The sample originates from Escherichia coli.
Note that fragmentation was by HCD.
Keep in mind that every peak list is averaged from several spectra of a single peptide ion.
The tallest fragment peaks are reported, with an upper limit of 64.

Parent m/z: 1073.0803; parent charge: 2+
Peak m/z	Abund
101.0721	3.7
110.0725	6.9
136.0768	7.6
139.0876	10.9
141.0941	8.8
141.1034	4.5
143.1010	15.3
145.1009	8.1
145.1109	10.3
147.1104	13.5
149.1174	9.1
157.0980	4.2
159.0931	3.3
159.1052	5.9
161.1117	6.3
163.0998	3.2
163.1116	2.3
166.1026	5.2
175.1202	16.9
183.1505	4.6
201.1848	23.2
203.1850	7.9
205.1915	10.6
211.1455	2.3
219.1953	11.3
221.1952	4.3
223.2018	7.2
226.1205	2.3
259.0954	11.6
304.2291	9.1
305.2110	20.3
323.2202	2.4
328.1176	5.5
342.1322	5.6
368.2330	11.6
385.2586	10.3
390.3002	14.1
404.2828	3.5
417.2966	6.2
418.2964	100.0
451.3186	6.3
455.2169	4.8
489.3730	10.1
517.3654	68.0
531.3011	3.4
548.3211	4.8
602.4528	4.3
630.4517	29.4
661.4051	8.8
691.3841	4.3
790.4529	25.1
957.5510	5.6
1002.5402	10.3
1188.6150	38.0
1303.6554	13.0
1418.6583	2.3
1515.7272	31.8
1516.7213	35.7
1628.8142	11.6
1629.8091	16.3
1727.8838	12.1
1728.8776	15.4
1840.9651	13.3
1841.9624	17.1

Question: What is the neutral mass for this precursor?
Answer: The m/z less the proton mass (1.00728), all multiplied by 2, is 2144.146 Da.

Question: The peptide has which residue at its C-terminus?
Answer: It is arginine (R).

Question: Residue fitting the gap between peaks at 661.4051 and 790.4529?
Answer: The distance between the peaks is 129.0478, which fits the residue mass of glutamate (E), 129.0426.

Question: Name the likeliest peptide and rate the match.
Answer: {"[iTRAQ8plex]-LVLPDDWPDELYPLR": 0.99}

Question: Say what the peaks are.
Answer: 136.0768 imm. Y, 159.0931 imm. W, 175.1202 y1, 183.1505 internal-LP-CO, 211.1455 internal-LP, 305.2110 intact tag, 328.1176 internal-PDD, 342.1322 internal-PDE, 368.2330 y3-NH3, 385.2586 y3, 390.3002 a1, 418.2964 b1, 455.2169 internal-PDEL, 489.3730 a2, 517.3654 b2, 531.3011 y4-NH3, 548.3211 y4, 602.4528 a3, 630.4517 b3, 661.4051 y5, 790.4529 y6, 957.5510 b6, 1002.5402 y8, 1188.6150 y9, 1303.6554 y10, 1418.6583 y11, 1515.7272 y12, 1516.7213 y12 iso1, 1628.8142 y13, 1629.8091 y13 iso1, 1727.8838 y14, 1728.8776 y14 iso1

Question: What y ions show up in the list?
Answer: y1, y3, y4, y5, y6, y8, y9, y10, y11, y12, y13 and y14.

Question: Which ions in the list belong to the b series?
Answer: b1, b2, b3 and b6.